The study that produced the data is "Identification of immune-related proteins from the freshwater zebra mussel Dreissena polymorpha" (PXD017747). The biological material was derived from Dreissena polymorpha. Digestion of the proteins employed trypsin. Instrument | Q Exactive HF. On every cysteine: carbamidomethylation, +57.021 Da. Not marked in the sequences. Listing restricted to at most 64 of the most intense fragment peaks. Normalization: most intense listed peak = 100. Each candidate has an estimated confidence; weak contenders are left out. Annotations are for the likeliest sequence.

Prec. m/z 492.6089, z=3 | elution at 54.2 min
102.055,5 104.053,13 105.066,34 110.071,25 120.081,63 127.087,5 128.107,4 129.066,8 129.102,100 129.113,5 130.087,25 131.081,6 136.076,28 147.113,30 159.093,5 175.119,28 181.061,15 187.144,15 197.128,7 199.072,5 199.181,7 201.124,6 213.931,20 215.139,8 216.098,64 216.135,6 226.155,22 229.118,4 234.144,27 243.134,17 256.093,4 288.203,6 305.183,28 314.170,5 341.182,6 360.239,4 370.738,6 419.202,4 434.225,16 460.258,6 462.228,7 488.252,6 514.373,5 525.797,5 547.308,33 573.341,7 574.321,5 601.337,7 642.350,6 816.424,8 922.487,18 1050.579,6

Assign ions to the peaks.
102.055 (E immonium) | 120.081 (F immonium) | 129.102 (y1-H2O) | 130.087 (y1-NH3) | 147.113 (y1) | 199.072 (b2-NH3) | 215.139 (internal LE-CO) | 216.098 (b2) | 216.135 (y2-H2O) | 226.155 (internal PK) | 234.144 (y2) | 243.134 (internal LE) | 305.183 (y3) | 314.170 (internal LEA) | 341.182 (internal PKD) | 434.225 (y4) | 488.252 (internal PKDF) | 525.797 (y9++) | 547.308 (y5) | 574.321 (y10++) | 601.337 (internal PKDFI) | 816.424 (b7) | 922.487 (y8) | 1050.579 (y9)

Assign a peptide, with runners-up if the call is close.
1. SQIPKDFILEASK - 99%

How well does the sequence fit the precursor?
The calculated m/z equals 492.6083; accordingly, the error equals +1.2 ppm.

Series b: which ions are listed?
b2 and b7.

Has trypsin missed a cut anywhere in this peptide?
1 in total, after K5.